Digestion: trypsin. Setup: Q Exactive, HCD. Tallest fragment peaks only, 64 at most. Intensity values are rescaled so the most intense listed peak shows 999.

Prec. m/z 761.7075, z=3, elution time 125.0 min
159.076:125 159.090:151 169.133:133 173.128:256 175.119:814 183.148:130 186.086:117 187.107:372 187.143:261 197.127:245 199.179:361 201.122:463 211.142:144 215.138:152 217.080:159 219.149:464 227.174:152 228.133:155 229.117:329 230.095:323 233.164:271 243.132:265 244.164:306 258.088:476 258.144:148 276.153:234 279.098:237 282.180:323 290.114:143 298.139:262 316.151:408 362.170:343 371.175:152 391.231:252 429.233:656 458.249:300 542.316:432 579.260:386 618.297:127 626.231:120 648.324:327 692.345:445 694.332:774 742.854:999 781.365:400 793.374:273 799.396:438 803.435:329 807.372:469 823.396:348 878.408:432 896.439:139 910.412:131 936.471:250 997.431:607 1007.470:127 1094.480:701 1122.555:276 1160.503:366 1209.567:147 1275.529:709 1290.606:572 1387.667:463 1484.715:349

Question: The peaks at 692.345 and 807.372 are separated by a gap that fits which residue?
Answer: Observed difference: 115.027. Matching residue: aspartate (D). Residue mass: 115.027.

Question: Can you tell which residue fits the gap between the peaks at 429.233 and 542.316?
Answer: Gap: 113.083 | Match: leucine or isoleucine (L/I) | Residue mass: 113.084

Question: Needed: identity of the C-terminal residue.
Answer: Lysine, K.

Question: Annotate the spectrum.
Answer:
* 169.133 = int(PV-28)
* 173.128 = a2
* 183.148 = int(IP-28)
* 187.107 = int(SV)
* 197.127 = int(PV)
* 201.122 = b2
* 211.142 = int(IP)
* 215.138 = int(EI-28)
* 217.080 = int(SE)
* 229.117 = int(VE)
* 230.095 = int(PC[+57.0215]-28)
* 243.132 = int(EI)
* 258.088 = int(PC[+57.0215])
* 258.144 = y2-18
* 276.153 = y2
* 282.180 = b3-18
* 298.139 = int(SVE-18)
* 316.151 = int(SVE)
* 371.175 = int(IPC[+57.0215])
* 391.231 = int(PPPV)
* 429.233 = b4
* 542.316 = b5
* 579.260 = y5
* 692.345 = y6
* 694.332 = y13^2
* 742.854 = y14^2
* 799.396 = b7
* 807.372 = y7
* 878.408 = y8
* 896.439 = b8
* 1094.480 = y10
* 1290.606 = y12
* 1387.667 = y13
* 1484.715 = y14

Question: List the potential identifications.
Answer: LSVEIPC[+57.0215]PPPVSEADLSTDEK
How sure: near certain, 99%

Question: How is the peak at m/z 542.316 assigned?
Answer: What appears at m/z 542.316 is b5, namely the first 5 residues (LSVEI), charge 1+.

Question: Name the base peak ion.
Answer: Peak m/z 742.854 -> y14^2: the last 14 residues (PPPVSEADLSTDEK), charge 2+.